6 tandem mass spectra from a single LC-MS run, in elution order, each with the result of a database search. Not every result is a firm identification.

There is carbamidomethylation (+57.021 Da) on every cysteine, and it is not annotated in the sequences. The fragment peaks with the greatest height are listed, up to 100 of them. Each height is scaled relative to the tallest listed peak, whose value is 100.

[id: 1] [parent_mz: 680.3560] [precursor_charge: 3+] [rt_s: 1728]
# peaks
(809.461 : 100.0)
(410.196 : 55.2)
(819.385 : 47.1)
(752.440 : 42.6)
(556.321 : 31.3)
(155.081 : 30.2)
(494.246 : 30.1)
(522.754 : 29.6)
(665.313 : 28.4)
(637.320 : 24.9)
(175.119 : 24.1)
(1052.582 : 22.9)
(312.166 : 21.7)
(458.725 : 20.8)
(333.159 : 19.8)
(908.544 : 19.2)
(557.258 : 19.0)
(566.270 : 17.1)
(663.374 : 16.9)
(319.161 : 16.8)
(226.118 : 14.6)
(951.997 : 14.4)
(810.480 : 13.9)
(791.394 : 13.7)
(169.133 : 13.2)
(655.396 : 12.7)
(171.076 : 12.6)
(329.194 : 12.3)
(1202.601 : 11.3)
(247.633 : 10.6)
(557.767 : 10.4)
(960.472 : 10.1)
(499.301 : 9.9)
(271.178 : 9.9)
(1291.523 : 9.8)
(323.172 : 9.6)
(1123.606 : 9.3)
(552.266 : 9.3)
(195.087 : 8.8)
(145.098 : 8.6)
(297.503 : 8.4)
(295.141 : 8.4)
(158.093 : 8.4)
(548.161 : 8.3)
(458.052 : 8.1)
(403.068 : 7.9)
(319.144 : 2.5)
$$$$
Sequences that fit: {"HGNR[+14.0157]GEPGPAGSVGPVGAVGPR": "45%", "HGNRGE[+14.0157]PGPAGSVGPVGAVGPR": "40%"}
The site of the modification is ambiguous.
Neutral mass: 2038.046 Da
Marked peaks for the first candidate: y1 = 175.12, y3 = 329.19, y5 = 499.30, y6 = 556.32, y7 = 655.40, y8 = 752.44, y9 = 809.46, y10 = 908.54, y12 = 1052.58, y13 = 1123.61, b2 = 195.09, b6 = 665.31, b6++ = 333.16, b8 = 819.39, b8++ = 410.20, b9++ = 458.73, b10++ = 494.25, b11++ = 522.75, b12++ = 566.27, y1-NH3 = 158.09, y3-NH3 = 312.17, b12-H2O++ = 557.26, a6 = 637.32, a8 = 791.39, int PG = 155.08, int GPA = 226.12, int PGPA = 323.17

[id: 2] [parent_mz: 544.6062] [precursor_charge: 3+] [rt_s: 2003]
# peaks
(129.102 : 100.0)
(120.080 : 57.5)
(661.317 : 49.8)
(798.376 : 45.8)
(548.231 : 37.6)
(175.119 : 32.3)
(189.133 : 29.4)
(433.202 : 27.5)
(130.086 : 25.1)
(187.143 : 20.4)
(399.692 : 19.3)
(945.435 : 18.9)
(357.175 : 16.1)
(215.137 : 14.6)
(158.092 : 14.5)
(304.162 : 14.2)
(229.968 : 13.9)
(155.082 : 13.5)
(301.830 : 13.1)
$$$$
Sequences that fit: none found
Neutral mass: 1630.797 Da

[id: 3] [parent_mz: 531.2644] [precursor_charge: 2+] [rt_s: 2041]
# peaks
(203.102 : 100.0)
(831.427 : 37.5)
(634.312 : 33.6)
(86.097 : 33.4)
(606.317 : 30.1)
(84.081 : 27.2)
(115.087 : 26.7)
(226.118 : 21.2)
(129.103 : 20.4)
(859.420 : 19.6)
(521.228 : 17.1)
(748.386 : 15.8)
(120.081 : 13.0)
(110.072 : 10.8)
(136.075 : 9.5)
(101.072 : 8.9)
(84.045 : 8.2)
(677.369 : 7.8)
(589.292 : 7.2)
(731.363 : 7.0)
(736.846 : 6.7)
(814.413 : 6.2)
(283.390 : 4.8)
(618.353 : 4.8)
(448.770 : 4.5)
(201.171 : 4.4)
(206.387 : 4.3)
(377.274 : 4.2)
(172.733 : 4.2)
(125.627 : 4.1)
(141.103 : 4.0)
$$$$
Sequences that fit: {"RFCGLPQPS": "98%"}
PTMs: only the fixed ones; Share of listed intensity explained: 65%; Neutral mass: 1060.514 Da
Marked peaks: y2 = 203.10, b4 = 521.23, b5 = 634.31, b6 = 731.36, b7 = 859.42, a5 = 606.32, a7 = 831.43, int PQ = 226.12, Imm-Q-NH3 = 84.05, Imm-L/I = 86.10, Imm-Q = 101.07, Imm-F = 120.08

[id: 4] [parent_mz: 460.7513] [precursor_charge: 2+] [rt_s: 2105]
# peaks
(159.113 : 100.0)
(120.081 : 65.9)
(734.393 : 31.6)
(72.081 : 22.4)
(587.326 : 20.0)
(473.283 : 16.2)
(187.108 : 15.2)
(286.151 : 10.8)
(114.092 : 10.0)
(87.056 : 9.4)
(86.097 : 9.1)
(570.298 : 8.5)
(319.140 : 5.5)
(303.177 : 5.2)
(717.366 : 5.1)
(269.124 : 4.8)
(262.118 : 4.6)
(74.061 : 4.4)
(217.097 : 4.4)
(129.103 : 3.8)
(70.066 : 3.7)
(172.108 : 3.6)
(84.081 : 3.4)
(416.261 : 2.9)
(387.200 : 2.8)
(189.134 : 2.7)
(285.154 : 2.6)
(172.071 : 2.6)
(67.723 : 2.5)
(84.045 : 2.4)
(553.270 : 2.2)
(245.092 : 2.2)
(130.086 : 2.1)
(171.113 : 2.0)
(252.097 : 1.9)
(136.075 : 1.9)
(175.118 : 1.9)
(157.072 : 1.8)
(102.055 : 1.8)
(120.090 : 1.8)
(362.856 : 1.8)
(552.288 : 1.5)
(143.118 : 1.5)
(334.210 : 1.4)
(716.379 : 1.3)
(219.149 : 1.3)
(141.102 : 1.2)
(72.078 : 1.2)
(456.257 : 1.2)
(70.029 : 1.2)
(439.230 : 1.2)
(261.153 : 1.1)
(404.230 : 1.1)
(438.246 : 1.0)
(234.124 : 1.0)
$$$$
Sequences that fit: {"SVFNGLNR[+14.0157]": "90%"}
PTMs: methylation on R8; Share of listed intensity explained: 82%; Neutral mass: 919.488 Da
Marked peaks: y1 = 189.13, y2 = 303.18, y3 = 416.26, y4 = 473.28, y5 = 587.33, y6 = 734.39, b2 = 187.11, y1-NH3 = 172.11, y2-NH3 = 286.15, y4-NH3 = 456.26, y5-NH3 = 570.30, y6-NH3 = 717.37, a2 = 159.11, int GL-CO = 143.12, int GL = 171.11, int NG = 172.07, int FN-CO = 234.12, int FN = 262.12, int NGL = 285.15, int FNG = 319.14, Imm-V = 72.08, Imm-L/I = 86.10, Imm-N = 87.06, Imm-F = 120.08

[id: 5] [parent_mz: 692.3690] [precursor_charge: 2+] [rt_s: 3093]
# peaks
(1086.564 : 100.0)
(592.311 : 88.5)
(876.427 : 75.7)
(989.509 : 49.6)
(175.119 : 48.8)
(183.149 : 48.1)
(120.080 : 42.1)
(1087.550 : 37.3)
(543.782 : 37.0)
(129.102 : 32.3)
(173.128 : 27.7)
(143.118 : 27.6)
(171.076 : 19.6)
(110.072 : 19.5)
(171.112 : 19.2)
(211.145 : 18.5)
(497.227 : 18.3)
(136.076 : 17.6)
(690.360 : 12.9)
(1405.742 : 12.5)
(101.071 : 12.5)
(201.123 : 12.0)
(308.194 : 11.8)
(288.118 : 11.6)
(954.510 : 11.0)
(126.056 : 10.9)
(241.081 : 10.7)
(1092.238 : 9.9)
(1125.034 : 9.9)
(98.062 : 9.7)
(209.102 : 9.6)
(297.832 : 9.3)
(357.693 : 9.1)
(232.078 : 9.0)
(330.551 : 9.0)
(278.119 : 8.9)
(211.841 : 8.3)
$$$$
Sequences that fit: {"LSPPLGECLLER": "99%"}
PTMs: only the fixed ones; Share of listed intensity explained: 62%; Neutral mass: 1382.723 Da
Marked peaks: y1 = 175.12, y5 = 690.36, y7 = 876.43, y8 = 989.51, y9 = 1086.56, y9++ = 543.78, y10++ = 592.31, b2 = 201.12, a2 = 173.13, int LG-CO = 143.12, int LG = 171.11, int PL-CO = 183.15, int PL = 211.15, int PPL = 308.19

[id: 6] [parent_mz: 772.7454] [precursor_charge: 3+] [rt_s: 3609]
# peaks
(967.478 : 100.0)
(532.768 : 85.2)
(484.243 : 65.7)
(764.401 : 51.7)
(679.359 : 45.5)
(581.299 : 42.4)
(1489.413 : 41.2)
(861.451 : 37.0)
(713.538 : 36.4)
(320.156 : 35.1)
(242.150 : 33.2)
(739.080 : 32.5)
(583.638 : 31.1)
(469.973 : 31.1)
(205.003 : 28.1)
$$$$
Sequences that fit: {"AIRHPDYNPPPVIQNDIMLL": "60%"}
Neutral mass: 2315.214 Da
Marked peaks: b8 = 967.48, b8++ = 484.24, b9++ = 532.77, b10++ = 581.30, b12++ = 679.36, int IQ = 242.15

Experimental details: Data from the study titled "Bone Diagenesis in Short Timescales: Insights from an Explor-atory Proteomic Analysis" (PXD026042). In terms of species, the sample is from Rattus rattus. Experimental condition: material: limb bone; extract: acid-insoluble guanidine hydrochloride extract. The peptides result from digestion with trypsin. The mass spectrometer was Q Exactive HF.